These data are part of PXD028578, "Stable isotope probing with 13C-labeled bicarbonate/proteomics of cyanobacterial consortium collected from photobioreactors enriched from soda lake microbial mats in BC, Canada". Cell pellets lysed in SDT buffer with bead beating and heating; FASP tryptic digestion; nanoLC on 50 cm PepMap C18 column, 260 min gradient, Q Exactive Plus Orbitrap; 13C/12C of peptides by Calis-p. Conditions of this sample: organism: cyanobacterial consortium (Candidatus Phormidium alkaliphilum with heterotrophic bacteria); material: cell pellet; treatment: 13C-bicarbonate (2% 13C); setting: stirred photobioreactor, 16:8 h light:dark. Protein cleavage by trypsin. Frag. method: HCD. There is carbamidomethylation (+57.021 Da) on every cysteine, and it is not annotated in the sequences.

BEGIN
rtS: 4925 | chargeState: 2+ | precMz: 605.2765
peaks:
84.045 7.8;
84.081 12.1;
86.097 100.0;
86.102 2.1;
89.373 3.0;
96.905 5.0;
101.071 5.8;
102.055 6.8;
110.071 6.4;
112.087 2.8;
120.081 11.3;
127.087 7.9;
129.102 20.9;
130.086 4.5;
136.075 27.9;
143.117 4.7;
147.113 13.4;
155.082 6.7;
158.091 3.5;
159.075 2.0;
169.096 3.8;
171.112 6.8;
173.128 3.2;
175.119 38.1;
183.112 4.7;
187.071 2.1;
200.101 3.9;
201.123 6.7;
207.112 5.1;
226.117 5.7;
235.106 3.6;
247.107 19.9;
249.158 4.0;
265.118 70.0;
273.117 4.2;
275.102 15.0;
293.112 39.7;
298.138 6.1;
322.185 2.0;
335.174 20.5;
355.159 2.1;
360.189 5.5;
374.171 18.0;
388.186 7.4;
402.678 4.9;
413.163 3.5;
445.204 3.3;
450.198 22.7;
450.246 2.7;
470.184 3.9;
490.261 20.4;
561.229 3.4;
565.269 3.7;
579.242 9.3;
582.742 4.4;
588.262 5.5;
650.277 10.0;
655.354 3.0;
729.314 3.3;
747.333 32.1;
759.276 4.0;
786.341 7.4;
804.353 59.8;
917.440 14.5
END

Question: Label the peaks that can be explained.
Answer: 84.045: immonium E-H2O, 84.081: immonium K-NH3, 86.097: immonium L/I, 102.055: a1, 127.087: int. GP-CO, 129.102: y1-H2O, 130.086: y1-NH3, 136.075: immonium Y, 143.117: int. IG-CO, 147.113: y1, 155.082: int. GP, 169.096: int. PA, 171.112: int. IG, 226.117: int. GPA, 265.118: a2, 275.102: b2-H2O, 293.112: b2, 298.138: int. PAE, 335.174: y3, 355.159: int. GPAE, 374.171: y7++, 388.186: b3-H2O, 402.678: y8++, 413.163: int. PAEN(deam), 445.204: b4-H2O, 450.198: y4, 470.184: int. PAEN(deam)G, 561.229: y5-H2O, 579.242: y5, 650.277: y6, 729.314: y7-H2O, 747.333: y7, 786.341: y8-H2O, 804.353: y8, 917.440: y9

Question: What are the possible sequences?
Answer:
1) EYIGPAEN(deam)GMK, 99%

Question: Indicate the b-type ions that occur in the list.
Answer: b2.

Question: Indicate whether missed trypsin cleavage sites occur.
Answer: No.

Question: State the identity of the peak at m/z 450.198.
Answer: The ion y4 accounts for m/z 450.198: the last 4 residues (NGMK), charge 1+.